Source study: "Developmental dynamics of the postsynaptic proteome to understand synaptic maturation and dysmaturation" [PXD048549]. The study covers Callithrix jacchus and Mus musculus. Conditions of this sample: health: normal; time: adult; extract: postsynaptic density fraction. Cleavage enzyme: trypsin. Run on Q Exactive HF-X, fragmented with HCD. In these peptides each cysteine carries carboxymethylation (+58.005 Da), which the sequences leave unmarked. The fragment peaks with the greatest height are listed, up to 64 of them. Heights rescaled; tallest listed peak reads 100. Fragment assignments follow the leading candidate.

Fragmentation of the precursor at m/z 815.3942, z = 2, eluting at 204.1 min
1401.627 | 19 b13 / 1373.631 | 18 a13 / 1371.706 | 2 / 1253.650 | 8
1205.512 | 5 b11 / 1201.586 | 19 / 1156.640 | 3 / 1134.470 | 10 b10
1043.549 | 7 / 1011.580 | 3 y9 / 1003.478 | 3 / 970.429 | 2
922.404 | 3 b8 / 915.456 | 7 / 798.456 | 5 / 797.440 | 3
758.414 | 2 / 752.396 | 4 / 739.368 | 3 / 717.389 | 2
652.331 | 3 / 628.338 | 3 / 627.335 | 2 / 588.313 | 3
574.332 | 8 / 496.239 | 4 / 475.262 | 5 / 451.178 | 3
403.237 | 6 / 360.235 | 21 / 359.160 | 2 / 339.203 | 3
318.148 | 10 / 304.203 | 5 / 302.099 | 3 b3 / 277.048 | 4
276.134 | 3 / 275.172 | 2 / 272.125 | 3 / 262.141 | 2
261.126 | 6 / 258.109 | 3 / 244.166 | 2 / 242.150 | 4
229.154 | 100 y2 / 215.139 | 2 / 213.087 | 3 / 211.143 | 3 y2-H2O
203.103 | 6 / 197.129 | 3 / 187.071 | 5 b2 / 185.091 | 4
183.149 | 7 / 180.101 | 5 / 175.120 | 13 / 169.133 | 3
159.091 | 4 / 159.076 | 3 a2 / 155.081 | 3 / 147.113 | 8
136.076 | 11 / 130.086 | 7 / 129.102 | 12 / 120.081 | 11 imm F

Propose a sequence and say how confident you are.
  DADSTEFRPDAPVPL (0.99)

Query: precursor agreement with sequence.
The calculated m/z comes out at 815.3914, for an error of +3.5 ppm.

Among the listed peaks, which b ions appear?
b2, b3, b8, b10, b11 and b13.

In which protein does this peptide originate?
CTP synthase (CTPS2, A0A5F4WHC4, Callithrix jacchus), residues 417 to 431.